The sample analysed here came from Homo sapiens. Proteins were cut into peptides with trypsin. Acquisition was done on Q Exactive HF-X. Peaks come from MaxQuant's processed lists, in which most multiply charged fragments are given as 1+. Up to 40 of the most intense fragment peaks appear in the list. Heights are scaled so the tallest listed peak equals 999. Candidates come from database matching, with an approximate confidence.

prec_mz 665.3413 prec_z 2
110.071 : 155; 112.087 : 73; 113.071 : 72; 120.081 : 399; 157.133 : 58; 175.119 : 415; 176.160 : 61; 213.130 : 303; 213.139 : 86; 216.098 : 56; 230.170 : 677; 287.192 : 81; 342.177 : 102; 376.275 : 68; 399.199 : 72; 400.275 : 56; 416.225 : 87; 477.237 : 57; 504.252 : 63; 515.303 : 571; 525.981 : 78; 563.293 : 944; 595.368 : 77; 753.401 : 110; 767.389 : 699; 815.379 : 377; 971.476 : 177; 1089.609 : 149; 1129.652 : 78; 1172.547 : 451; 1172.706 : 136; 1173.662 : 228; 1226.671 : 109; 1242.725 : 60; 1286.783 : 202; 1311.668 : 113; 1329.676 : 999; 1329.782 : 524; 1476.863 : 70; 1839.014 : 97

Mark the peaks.
y1 175.12, y4 416.23, y5 563.29, y7 815.38, b1 287.19, b2 400.28, b3 515.30, b5 767.39, b7 971.48, y3-NH3 342.18, y4-NH3 399.20, b7-H2O²⁺ 477.24, precursor 1329.68, immonium H 110.07, immonium R-NH3 112.09, immonium F 120.08, cleaved tag 230.17

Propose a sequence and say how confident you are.
[TMT6plex]-GLDHDFGPSR
Confidence in the match: 99%

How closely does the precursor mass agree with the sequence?
Theory gives m/z 665.3411; the error is then +0.3 ppm.

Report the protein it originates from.
Tight junction protein 2 (TJP2, Q9UDY2), residues 224 to 233.